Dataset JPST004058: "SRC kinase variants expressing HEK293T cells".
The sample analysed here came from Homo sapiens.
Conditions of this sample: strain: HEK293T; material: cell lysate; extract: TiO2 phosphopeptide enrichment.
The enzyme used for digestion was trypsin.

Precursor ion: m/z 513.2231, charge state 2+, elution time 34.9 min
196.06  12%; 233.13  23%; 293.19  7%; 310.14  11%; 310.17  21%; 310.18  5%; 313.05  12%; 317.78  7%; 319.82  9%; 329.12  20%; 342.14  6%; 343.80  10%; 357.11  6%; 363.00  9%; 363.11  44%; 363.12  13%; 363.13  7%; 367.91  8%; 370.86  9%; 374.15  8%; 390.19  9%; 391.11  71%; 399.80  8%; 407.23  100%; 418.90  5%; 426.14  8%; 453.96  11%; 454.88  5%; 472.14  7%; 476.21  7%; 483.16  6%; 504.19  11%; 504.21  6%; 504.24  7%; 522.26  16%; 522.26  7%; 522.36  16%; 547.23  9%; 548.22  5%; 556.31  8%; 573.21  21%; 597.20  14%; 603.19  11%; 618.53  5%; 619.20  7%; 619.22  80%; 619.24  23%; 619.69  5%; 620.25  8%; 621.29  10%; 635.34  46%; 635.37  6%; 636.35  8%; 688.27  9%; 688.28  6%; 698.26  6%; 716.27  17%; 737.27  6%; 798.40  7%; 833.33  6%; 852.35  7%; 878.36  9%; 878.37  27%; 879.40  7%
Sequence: FY[+79.9663]IDPYK
How sure: 99%
Formula: C48H65N8O15P; Mass error: +0.9 ppm; Explained intensity: 51%; Bond coverage: 5 of 6; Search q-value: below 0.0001; Protein: H/ACA ribonucleoprotein complex subunit 1 (GAR1, Q9NY12); Location: 144-150; Organism: Homo sapiens; Neutral mass: 1024.432 Da
Fragment assignments: 310.17 (y2), 363.11 (a2), 391.11 (b2), 407.23 (y3), 472.14 (int(Y[+79.9663]ID)), 504.19 (b3), 504.21 (precursor-H2O 2+), 504.24 (y4-H2O), 522.26 (y4), 619.22 (b4), 635.34 (y5), 688.27 (a5), 698.26 (b5-H2O), 716.27 (b5), 878.37 (y6)